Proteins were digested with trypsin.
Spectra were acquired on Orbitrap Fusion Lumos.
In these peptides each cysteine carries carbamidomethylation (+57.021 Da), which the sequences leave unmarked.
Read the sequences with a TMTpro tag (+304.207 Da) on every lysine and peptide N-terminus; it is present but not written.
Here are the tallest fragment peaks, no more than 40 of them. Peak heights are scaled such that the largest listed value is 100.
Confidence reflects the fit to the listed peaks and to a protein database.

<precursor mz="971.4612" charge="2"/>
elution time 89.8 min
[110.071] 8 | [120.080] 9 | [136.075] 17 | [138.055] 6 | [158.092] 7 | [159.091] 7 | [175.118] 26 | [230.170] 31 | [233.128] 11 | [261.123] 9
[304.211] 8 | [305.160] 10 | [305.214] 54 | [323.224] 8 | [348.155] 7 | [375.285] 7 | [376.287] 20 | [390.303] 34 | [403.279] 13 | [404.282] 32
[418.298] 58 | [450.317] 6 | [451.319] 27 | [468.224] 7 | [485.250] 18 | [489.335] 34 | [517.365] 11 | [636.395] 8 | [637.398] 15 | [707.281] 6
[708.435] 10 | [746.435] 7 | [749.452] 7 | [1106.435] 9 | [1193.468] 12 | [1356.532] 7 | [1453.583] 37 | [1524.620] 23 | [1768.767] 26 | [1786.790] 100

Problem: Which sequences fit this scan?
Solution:
1. LAPYSGCSMGEYFR (99%)

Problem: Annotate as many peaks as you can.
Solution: y1 +R at 175.118, y3 +YF at 485.250, y9 at 1106.435, y10 +S at 1193.468, y11 +Y at 1356.532, y12 +P at 1453.583, y13 +A at 1524.620, b1 +L at 418.298, b2 +A at 489.335, b4 +PY at 749.452, y1-NH3 at 158.092, y2-NH3 at 305.160, y3-NH3 at 468.224, a1 at 390.303, int(PY-CO) at 233.128, int(PY) at 261.123, int(PYS) at 348.155, Imm-F at 120.080, Imm-Y at 136.075, whole tag at 305.214

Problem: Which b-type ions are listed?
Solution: b1, b2 and b4.

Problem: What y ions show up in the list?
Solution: y1, y3, y9, y10, y11, y12 and y13.

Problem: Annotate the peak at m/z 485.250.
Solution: At m/z 485.250: y3, corresponding to the last 3 residues (YFR), charge 1+.